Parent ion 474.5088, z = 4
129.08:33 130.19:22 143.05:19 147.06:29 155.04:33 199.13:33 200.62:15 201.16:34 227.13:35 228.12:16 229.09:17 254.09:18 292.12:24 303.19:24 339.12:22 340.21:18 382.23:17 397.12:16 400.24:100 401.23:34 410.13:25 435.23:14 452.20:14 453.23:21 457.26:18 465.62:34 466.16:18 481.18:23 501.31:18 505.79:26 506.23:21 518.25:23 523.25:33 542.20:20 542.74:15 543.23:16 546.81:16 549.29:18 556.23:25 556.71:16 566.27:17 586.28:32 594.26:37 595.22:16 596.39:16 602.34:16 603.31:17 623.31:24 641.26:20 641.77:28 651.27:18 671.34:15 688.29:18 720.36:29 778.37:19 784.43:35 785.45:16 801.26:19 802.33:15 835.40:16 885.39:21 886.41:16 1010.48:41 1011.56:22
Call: AANSHLPGHPELGLTPGVK (99%)
Mods: none; Molecular formula: C84H135N25O25; Calculated mass: 1894.0061 Da; Precursor error: -0.0 ppm; Explained intensity: 51%; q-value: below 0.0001; Source protein: Transketolase-like (Tery_0721, Q118C1); Residues: 121-139; Organism: Trichodesmium erythraeum; Neutral mass: 1894.006 Da; Residues the ladder does not order: N3-S4, P7-H9, G17-V18
Fragment annotation: [(129.08, "y1-H2O"), (143.05, "b2"), (147.06, "y1"), (200.62, "y4^2+"), (229.09, "a3 or y2-NH3"), (303.19, "y3"), (382.23, "y4-H2O"), (400.24, "y4"), (401.23, "y4 iso1"), (453.23, "a5"), (457.26, "y9^2+"), (465.62, "b14^3+"), (481.18, "b5"), (501.31, "y5"), (505.79, "y10^2+"), (518.25, "y15^3+"), (556.23, "b11^2+"), (594.26, "b6"), (595.22, "b6 iso1"), (596.39, "y6-H2O"), (641.77, "b13^2+"), (651.27, "y13^2+"), (671.34, "y7"), (720.36, "a8"), (784.43, "y8"), (785.45, "y8 iso1"), (885.39, "b9"), (1010.48, "y10"), (1011.56, "y10 iso1")]

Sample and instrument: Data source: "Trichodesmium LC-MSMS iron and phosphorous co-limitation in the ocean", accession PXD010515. Species: Trichodesmium erythraeum IMS101. Experimental condition: strain: IMS101. The enzyme used for digestion was trypsin. The measurements were made on Orbitrap Fusion. The fragment scans are low resolution (about ±0.5 m/z).